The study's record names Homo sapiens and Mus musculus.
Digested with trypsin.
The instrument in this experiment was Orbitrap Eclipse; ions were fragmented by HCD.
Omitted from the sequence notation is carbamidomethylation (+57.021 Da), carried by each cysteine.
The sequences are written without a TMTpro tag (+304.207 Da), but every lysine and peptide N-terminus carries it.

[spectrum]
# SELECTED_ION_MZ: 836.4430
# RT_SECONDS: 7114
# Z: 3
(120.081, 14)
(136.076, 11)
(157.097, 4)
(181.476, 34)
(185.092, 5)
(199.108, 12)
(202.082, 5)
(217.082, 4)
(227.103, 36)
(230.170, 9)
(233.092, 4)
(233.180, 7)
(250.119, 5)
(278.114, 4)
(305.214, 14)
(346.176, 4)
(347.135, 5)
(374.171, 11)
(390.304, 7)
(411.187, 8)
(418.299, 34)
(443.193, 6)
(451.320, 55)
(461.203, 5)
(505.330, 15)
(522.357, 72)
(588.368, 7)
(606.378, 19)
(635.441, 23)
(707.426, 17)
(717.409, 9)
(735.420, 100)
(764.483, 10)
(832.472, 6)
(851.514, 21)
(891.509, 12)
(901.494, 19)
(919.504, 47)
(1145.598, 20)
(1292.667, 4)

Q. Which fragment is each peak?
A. b4+ = 735.42, y2+ = 522.36, y1+ = 451.32, b6+ = 919.50, int EP = 227.10, b1+ = 418.30, y3+ = 635.44, y5+ = 851.51, b8+ = 1145.60, b3+ = 606.38, b6-H2O+ = 901.49, a4+ = 707.43, b2+ = 505.33, cleaved tag = 305.21, F immonium = 120.08, a6+ = 891.51, int EP-CO = 199.11, int PEF = 374.17, Y immonium = 136.08, y4+ = 764.48, b4-H2O+ = 717.41, int EPSP = 411.19, a1+ = 390.30, b3-H2O+ = 588.37, b5+ = 832.47, int NY-CO = 250.12, int SN = 202.08, int SPEF = 461.20, int PS = 185.09, b9+ = 1292.67, int SE = 217.08, int PS-CO = 157.10, int NY = 278.11

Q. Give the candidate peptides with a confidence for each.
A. LSTEPSPEFSNYSEIAK
Match confidence: 99%